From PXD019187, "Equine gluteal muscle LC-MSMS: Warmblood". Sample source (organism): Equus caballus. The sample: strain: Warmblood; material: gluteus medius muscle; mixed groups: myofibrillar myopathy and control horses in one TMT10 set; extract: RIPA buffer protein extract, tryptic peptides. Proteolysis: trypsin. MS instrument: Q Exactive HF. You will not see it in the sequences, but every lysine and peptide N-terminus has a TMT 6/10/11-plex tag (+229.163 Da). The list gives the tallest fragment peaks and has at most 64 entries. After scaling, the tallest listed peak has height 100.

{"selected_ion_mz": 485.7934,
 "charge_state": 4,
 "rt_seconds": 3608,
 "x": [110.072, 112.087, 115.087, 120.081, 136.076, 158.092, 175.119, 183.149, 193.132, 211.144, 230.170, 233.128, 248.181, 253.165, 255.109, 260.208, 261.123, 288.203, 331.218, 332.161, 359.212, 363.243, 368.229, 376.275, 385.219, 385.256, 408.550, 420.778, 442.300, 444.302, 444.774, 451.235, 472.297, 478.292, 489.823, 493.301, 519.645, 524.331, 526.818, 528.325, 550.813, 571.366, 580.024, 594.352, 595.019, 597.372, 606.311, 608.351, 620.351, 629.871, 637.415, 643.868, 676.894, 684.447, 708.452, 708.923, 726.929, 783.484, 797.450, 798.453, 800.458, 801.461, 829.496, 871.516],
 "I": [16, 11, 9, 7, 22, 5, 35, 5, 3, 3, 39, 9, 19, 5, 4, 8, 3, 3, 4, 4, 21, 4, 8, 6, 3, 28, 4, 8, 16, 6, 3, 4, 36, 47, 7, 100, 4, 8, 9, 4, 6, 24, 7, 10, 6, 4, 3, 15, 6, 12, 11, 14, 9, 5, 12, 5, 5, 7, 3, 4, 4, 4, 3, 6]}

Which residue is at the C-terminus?
R, that is, arginine.

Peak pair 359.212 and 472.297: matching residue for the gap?
Observed 113.085, residue mass 113.084, matched to leucine or isoleucine (L/I).

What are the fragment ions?
112.087 (imm. R-NH3), 136.076 (imm. Y), 158.092 (y1-NH3), 175.119 (y1), 183.149 (internal PL-CO), 193.132 (y3²⁺), 211.144 (internal PL), 230.170 (tag ion), 233.128 (internal PY-CO), 261.123 (internal PY), 288.203 (y2), 331.218 (a1), 332.161 (internal PYA), 359.212 (b1), 363.243 (y6²⁺), 368.229 (y3-NH3), 385.219 (internal IRD), 385.256 (y3), 420.778 (b5²⁺), 444.302 (a2), 444.774 (y7²⁺), 472.297 (b2), 478.292 (b6²⁺), 493.301 (y8²⁺), 524.331 (y4-NH3), 526.818 (b7²⁺), 550.813 (y9²⁺), 571.366 (b3), 608.351 (b8²⁺), 620.351 (y10-NH3²⁺), 637.415 (y5-NH3), 643.868 (b9²⁺), 676.894 (y11-NH3²⁺), 684.447 (b4), 708.452 (y6-NH3), 871.516 (y7-NH3)

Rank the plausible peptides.
EIVIRDPYALRPLR
Confidence in the match: 99%

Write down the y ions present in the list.
y1, y2, y3, y6, y7, y8 and y9.

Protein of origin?
phosphorylase kinase (PHKG1, A0A9L0QY46), residues 331 to 344.

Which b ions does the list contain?
b1, b2, b3, b4, b5, b6, b7, b8 and b9.

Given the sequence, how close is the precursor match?
Calculated m/z 485.7965 implies an error of -6.4 ppm.